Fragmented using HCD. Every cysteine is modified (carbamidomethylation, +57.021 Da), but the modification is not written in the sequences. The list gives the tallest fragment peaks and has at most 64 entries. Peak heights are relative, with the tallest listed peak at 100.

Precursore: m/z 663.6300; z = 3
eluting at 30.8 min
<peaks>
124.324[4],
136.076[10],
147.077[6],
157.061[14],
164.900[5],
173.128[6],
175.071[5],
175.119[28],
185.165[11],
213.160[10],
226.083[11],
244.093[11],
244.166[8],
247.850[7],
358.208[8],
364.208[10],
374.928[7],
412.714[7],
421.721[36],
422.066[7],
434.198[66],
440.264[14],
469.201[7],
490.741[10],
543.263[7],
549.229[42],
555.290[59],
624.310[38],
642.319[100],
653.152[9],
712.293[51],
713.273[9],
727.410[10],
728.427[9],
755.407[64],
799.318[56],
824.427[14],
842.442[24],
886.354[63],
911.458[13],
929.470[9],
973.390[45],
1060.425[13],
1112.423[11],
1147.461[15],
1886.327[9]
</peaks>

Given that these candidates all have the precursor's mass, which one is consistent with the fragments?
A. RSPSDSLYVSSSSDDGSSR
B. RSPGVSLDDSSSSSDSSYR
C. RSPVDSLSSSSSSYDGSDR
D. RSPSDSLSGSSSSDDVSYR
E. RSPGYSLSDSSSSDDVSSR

Answer: C
Counting the matched b and y ions gives 2 for A, 1 for B, 16 for C, 2 for D and 1 for E.

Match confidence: 99%
Peak assignments: 136.076 -> immonium Y, 147.077 -> int. SS-CO, 157.061 -> int. SS-H2O, 175.071 -> int. SS, 175.119 -> y1, 412.714 -> b8-H2O 2+, 421.721 -> b8 2+, 434.198 -> y4, 440.264 -> b4, 543.263 -> b11-H2O 2+, 549.229 -> y5, 555.290 -> b5, 624.310 -> b6-H2O, 642.319 -> b6, 712.293 -> y6, 727.410 -> a7, 755.407 -> b7, 799.318 -> y7, 824.427 -> b8-H2O, 842.442 -> b8, 886.354 -> y8, 911.458 -> b9-H2O, 929.470 -> b9, 973.390 -> y9, 1060.425 -> y10, 1147.461 -> y11